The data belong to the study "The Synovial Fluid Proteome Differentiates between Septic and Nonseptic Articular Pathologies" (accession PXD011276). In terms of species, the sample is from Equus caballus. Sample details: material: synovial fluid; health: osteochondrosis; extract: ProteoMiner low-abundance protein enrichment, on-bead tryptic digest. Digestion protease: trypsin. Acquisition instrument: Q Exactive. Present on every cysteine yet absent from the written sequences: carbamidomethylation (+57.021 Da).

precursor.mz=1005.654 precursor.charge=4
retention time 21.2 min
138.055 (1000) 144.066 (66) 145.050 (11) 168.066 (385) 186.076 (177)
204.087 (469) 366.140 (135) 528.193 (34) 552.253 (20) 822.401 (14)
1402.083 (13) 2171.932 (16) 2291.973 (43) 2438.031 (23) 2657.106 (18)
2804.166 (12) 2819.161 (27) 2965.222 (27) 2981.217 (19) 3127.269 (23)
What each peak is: no ion series assigned
Best candidate: no confident match